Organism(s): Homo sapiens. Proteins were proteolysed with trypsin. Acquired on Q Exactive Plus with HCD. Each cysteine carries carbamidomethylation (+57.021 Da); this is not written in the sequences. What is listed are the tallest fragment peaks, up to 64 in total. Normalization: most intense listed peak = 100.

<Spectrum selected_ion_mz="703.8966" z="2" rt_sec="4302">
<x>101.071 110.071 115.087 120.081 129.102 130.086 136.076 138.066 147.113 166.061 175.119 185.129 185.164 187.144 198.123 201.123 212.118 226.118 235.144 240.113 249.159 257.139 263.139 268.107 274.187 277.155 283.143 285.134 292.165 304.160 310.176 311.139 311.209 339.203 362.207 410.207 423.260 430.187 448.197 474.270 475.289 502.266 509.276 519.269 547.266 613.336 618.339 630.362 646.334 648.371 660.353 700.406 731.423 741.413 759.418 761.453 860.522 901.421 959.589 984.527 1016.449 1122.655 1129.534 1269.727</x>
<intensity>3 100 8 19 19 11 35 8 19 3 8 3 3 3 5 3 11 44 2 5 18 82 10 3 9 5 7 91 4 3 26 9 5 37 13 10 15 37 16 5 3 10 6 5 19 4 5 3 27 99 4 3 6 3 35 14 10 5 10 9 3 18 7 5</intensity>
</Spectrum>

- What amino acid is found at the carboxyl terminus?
  Lysine (K).

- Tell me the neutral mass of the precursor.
  1405.779 Da, which is the difference m/z − 1.00728 multiplied by 2.

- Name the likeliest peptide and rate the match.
  HFYVVIPQIYK (confident, 99%)

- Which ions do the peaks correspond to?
  147.113 is y1 | 310.176 is y2 | 423.260 is y3 | 648.371 is y5 | 761.453 is y6 | 860.522 is y7 | 959.589 is y8 | 1122.655 is y9 | 1269.727 is y10 | 285.134 is b2 | 448.197 is b3 | 547.266 is b4 | 646.334 is b5 | 759.418 is b6 | 984.527 is b8 | 129.102 is y1-H2O | 130.086 is y1-NH3 | 292.165 is y2-H2O | 430.187 is b3-H2O | 741.413 is b6-H2O | 257.139 is a2 | 519.269 is a4 | 618.339 is a5 | 731.423 is a6 | 198.123 is int PQ-CO | 226.118 is int PQ | 235.144 is int YV-CO | 249.159 is int IY-CO | 263.139 is int YV | 277.155 is int IY | 283.143 is int FY-CO | 311.139 is int FY | 339.203 is int IPQ | 362.207 is int YVV | 410.207 is int FYV | 475.289 is int YVVI | 502.266 is int PQIY | 509.276 is int FYVV | 101.071 is Imm-Q | 110.071 is Imm-H | 120.081 is Imm-F | 136.076 is Imm-Y

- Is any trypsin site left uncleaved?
  Count: 0.

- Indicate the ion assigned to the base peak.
  That's Imm-H at m/z 110.071, in other words the immonium ion of histidine.

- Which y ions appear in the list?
  y1, y2, y3, y5, y6, y7, y8, y9 and y10.